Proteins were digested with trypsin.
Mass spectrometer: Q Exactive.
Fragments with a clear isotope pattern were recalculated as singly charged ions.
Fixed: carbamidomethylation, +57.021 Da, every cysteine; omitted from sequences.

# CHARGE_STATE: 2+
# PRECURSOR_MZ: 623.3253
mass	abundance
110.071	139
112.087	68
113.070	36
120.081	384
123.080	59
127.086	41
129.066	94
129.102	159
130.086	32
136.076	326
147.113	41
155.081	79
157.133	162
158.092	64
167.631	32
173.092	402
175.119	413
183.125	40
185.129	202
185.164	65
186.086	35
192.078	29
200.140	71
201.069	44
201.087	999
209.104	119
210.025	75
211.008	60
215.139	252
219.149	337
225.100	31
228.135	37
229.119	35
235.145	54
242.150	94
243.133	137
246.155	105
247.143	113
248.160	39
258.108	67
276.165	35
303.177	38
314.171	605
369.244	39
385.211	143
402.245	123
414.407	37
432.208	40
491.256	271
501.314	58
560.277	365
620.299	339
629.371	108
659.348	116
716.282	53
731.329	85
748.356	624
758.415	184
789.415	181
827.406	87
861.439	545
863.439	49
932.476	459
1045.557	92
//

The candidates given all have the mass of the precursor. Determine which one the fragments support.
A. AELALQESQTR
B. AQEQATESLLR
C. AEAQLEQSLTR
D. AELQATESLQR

Candidate A, AELALQESQTR. Matched b and y ions per candidate: 11 for A, 1 for B, 4 for C and 6 for D.

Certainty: confident, 99%
Peak labels:
175.119: y1
276.165: y2
491.256: y4
620.299: y5
748.356: y6
861.439: y7
932.476: y8
1045.557: y9
201.087: b2
314.171: b3
385.211: b4
158.092: y1-NH3
731.329: y6-NH3
173.092: a2
157.133: internal-LA-CO
185.129: internal-LA
215.139: internal-EL-CO
242.150: internal-LQ
243.133: internal-EL
258.108: internal-QE
112.087: imm. R-NH3